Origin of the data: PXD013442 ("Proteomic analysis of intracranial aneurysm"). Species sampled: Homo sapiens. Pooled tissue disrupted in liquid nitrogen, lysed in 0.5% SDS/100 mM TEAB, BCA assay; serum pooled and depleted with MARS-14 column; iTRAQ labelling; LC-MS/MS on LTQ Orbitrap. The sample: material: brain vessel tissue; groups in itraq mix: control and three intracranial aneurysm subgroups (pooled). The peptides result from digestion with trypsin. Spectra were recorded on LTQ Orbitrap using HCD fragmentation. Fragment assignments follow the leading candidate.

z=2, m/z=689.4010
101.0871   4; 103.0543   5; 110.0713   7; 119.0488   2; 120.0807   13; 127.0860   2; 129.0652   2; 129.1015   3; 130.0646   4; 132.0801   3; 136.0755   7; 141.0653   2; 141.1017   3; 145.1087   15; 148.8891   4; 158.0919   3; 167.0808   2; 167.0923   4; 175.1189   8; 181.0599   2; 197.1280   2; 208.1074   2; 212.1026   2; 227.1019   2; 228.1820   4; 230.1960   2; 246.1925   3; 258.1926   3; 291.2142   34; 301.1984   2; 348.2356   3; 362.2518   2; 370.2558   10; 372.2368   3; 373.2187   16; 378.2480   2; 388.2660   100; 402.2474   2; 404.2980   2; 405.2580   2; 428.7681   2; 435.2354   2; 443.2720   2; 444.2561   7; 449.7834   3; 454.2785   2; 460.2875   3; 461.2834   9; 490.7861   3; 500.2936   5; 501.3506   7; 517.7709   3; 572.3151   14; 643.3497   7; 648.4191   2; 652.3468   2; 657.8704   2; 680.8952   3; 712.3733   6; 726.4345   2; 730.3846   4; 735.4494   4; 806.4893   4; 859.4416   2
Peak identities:
291.2142  y1 +K(itraq4)
388.2660  y2 +P
501.3506  y3 +L
648.4191  y4 +F
735.4494  y5 +S
806.4893  y6 +A
258.1926  b1 +(itraq4)-L
373.2187  b2 +D
444.2561  b3 +A
572.3151  b4 +Q
643.3497  b5 +A
730.3846  b6 +S
370.2558  y2-H2O
712.3733  b6-H2O
859.4416  b7-H2O
230.1960  a1
120.0807  F immonium
145.1087  tag ion
Top candidate: (itraq4)-LDAQASFLPK(itraq4) (confidence 99%)
Modifications: an iTRAQ 4-plex tag on the N-terminus and an iTRAQ 4-plex tag on K10; Monoisotopic mass: 1376.7907 Da; Explained intensity: 64%; Backbone bonds with an ion: 9 of 9; Protein's organism: Homo sapiens